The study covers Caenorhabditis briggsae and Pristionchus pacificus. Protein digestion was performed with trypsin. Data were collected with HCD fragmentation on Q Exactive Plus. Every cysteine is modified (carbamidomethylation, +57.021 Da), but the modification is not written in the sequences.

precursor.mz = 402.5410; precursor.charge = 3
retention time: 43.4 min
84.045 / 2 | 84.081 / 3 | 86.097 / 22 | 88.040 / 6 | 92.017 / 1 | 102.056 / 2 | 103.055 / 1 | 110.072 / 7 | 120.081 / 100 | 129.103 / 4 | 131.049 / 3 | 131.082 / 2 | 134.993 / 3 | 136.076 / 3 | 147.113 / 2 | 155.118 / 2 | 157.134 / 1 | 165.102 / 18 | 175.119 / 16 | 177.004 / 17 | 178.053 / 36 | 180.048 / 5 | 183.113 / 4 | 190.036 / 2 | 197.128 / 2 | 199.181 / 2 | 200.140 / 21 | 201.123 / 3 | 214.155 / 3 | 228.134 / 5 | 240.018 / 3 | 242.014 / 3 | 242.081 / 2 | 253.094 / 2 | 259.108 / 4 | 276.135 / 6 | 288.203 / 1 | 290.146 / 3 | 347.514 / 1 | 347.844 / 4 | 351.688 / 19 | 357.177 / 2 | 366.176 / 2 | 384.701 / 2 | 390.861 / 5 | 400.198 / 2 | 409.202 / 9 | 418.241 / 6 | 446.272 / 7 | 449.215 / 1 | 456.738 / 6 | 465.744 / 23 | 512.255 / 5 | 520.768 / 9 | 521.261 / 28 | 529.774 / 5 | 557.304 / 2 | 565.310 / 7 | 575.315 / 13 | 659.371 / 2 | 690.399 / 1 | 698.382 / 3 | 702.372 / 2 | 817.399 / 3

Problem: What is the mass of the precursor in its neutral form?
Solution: (m/z − 1.00728) × 3 = 1204.601 Da.

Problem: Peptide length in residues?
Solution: 9 residues.

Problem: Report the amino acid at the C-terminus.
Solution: Arginine, i.e. R.

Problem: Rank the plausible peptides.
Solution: FQIDHFKDR (0.95)

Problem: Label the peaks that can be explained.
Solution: imm(Q-NH3) (84.045), imm(K-NH3) (84.081), imm(L/I) (86.097), imm(D) (88.040), imm(H) (110.072), imm(F) (120.081), y1 (175.119), int DH (253.094), b2-NH3 (259.108), b2 (276.135), y2 (290.146), y5++ (351.688), int QID (357.177), int IDH (366.176), y6-H2O++ (400.198), y6++ (409.202), y3 (418.241), y7-H2O++ (456.738), y7++ (465.744), y8-H2O++ (520.768), y8-NH3++ (521.261), y8++ (529.774), y4 (565.310), y5 (702.372), y6 (817.399)

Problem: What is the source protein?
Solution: Hydrolase (WBGene00105173, A0A2A6CMZ7, Pristionchus pacificus), residues 349 to 357 (shared; other genes: 3).

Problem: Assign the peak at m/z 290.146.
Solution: m/z 290.146: y2, the last 2 residues (DR), charge 1+.

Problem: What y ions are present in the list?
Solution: y1, y2, y3, y4, y5, y6, y7 and y8.

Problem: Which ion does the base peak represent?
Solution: m/z 120.081 is assigned as imm(F), that is, the immonium ion of phenylalanine.